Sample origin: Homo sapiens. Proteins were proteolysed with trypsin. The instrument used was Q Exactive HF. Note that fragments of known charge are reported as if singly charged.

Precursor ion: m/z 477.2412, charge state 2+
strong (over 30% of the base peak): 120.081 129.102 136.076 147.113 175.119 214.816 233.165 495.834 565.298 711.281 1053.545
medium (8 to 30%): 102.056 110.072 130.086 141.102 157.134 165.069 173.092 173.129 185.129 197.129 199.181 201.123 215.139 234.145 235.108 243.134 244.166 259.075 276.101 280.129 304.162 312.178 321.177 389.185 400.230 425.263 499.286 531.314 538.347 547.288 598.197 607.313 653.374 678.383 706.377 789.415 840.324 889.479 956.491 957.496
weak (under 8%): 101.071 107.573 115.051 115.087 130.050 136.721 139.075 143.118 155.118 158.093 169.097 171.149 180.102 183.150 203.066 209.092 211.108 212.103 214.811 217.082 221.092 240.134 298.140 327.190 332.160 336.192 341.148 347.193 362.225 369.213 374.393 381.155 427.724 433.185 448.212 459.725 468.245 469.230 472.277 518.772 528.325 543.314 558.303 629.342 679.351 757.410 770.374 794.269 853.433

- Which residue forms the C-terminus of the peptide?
  Lysine (K)

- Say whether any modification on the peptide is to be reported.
  Yes. Reportable: oxidation on M1.

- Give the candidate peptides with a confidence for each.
  M[Oxidation]QLPFSSK
ID confidence: very high

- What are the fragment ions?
  m/z 565.298: y5
m/z 120.081: Imm-F
m/z 129.102: y1-H2O
m/z 147.113: y1
m/z 321.177: y3
m/z 678.383: y6
m/z 276.101: b2
m/z 389.185: b3
m/z 130.086: y1-NH3
m/z 789.415: y7-NH3
m/z 259.075: b2-NH3
m/z 234.145: y2
m/z 547.288: y5-H2O
m/z 212.103: b2-CH4SO
m/z 468.245: y4
m/z 332.160: int(PFS)
m/z 101.071: Imm-Q

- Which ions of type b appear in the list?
  b2 and b3.